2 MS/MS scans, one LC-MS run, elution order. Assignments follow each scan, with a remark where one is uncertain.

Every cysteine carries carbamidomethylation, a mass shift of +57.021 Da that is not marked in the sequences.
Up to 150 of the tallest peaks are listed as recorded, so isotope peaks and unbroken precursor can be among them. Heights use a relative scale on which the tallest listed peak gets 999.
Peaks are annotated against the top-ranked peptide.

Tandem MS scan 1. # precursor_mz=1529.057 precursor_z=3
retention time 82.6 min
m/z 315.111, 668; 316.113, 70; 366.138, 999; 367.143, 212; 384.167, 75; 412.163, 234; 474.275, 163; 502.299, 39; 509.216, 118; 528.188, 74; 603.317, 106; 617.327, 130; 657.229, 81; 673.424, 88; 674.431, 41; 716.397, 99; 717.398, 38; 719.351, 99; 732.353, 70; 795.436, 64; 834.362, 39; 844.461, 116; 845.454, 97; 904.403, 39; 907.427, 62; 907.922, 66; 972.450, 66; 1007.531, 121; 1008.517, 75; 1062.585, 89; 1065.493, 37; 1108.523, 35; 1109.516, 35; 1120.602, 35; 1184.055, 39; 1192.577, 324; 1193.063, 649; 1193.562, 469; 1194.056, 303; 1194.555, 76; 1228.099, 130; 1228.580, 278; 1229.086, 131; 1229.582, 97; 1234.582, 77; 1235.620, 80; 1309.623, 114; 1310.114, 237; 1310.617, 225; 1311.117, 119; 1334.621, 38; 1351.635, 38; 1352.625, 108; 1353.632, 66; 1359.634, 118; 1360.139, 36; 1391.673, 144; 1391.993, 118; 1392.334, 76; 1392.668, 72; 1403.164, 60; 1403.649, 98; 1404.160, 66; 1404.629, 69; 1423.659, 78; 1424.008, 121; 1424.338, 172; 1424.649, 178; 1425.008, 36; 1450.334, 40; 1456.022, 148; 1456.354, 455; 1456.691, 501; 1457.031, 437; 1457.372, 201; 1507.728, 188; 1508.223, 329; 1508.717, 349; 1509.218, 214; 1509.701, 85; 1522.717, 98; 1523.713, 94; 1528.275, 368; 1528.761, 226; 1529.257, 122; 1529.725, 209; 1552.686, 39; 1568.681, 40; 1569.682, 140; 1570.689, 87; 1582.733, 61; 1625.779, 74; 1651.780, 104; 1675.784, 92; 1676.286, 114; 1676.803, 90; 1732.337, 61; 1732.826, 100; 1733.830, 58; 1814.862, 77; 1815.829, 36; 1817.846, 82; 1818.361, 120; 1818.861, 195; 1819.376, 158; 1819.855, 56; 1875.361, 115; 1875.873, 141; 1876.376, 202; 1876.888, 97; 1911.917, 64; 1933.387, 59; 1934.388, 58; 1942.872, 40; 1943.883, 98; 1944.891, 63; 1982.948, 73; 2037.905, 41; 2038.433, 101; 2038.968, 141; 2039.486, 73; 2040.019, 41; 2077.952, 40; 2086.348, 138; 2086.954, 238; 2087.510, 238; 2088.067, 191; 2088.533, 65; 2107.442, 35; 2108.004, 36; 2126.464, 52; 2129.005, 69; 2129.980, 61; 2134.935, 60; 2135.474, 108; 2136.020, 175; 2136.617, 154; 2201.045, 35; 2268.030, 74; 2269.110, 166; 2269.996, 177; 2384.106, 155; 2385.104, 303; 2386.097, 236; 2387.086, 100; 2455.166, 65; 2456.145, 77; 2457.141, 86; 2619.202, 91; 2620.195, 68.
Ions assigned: 474.275 = y4, 603.317 = y5, 716.397 = y6, 844.461 = y7, 1007.531 = y8, 1120.602 = y9, 1522.717 = y12, 907.427 = y14++, 1942.872 = y15, 2129.005 = y17, 1108.523 = y18++, 2384.106 = y20, 1192.577 = y20++, 2455.166 = y21, 1228.099 = y21++, 1309.623 = y22++, 1507.728 = y26++, 1817.846 = y32++, 315.111 = b3, 412.163 = b4, 509.216 = b5, 719.351 = b7, 834.362 = b8, 1334.621 = b13, 1568.681 = b15, 2269.110 = y19-H2O, 2269.996 = y19-NH3, 1184.055 = y20-NH3++, 1404.629 = b14-NH3, 384.167 = a4, 502.299 = int(PPPPI), 617.327 = int(PPPPID), 316.113 = b3 isotope, 717.398 = y6 isotope, 907.922 = y14++ isotope, 1310.114 = y22++ isotope, 1310.617 = y22++ 2nd isotope, 1311.117 = y22++ 3rd isotope, 1508.223 = y26++ isotope, 1508.717 = y26++ 2nd isotope, 1509.218 = y26++ 3rd isotope, 1523.713 = y12 isotope, 1569.682 = b15 isotope, 1570.689 = b15 2nd isotope, 1818.361 = y32++ isotope, 1818.861 = y32++ 2nd isotope, 1819.376 = y32++ 3rd isotope, 1943.883 = y15 isotope, 1944.891 = y15 2nd isotope, 2385.104 = y20 isotope, 2386.097 = y20 2nd isotope, 2387.086 = y20 3rd isotope
Potential peptides:
- CGPPPPIDNGDITSFPLSVYAPASSVEYQCQNLYQLEGNKR via the M+3 peak (90%)
Matched intensity: 36%
Order not shown by the fragments: C1-P3, P6-I7, G10-T13, S14-F15, P16-V19, P22-A23, S25-V26, Y28-Q29, C30-N32, G38-R41

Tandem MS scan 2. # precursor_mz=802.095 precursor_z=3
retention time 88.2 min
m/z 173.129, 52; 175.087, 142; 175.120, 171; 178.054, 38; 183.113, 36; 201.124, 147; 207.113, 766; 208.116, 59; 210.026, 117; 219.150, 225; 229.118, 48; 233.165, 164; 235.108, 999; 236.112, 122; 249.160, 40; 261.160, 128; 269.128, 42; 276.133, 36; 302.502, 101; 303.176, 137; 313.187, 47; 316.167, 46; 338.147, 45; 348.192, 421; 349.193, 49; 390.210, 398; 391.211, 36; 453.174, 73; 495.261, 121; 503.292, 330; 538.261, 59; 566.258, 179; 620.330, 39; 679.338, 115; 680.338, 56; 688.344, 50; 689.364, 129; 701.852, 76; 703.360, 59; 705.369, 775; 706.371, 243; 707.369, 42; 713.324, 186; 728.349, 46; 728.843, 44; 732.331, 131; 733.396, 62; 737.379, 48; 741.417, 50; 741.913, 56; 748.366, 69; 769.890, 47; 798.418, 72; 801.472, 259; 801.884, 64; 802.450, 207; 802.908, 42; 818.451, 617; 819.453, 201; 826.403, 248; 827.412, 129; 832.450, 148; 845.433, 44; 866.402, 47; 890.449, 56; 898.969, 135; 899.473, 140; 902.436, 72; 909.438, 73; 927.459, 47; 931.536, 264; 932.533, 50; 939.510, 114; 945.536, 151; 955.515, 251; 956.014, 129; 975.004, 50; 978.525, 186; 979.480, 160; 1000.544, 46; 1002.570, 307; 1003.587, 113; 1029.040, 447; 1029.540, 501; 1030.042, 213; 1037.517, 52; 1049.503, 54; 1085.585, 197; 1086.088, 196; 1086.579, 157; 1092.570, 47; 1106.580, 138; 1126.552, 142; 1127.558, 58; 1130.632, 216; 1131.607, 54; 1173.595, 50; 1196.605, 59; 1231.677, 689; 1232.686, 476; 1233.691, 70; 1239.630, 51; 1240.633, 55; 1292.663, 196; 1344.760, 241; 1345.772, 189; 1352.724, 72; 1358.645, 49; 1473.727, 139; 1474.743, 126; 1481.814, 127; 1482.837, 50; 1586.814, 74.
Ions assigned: 175.120 = y1, 303.176 = y2, 390.210 = y3, 503.292 = y4, 705.369 = y5, 818.451 = y6, 931.536 = y7, 1002.570 = y8, 1130.632 = y9, 1231.677 = y10, 1344.760 = y11, 1481.814 = y12, 741.417 = y12++, 898.969 = y15++, 955.515 = y16++, 1029.040 = y17++, 1085.585 = y18++, 235.108 = b2, 348.192 = b3, 495.261 = b4, 1173.595 = b10, 701.852 = b12++, 1473.727 = b13, 737.379 = b13++, 1586.814 = b14, 688.344 = y5-NH3, 832.450 = y14-H2O++, 890.449 = y15-NH3++, 1106.580 = b19-H2O++, 207.113 = a2, 173.129 = int(LS-CO), 183.113 = int(LS-H2O), 201.124 = int(LS), 229.118 = int(ID), 233.165 = int(IF-CO), 261.160 = int(IF), 313.187 = int(QAL), 316.167 = int(IW[Oxidation]), 338.147 = int(EAH), 453.174 = int(DEAH), 208.116 = a2 isotope, 236.112 = b2 isotope, 349.193 = b3 isotope, 391.211 = y3 isotope, 706.371 = y5 isotope, 707.369 = y5 2nd isotope, 741.913 = y12++ isotope, 819.453 = y6 isotope, 899.473 = y15++ isotope, 932.533 = y7 isotope, 956.014 = y16++ isotope, 1029.540 = y17++ isotope, 1030.042 = y17++ 2nd isotope, 1086.088 = y18++ isotope, 1232.686 = y10 isotope, 1233.691 = y10 2nd isotope, 1345.772 = y11 isotope, 1474.743 = b13 isotope
Potential peptides:
- AYIFIDEAHITQALIW[Oxidation]LSQR (75%)

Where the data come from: The sample was prepared from Homo sapiens. Sample details: material: depleted plasma; treatment: adalimumab; clinical group: axial spondyloarthritis, non-responder. Protease used: trypsin. Data acquired on Q Exactive HF.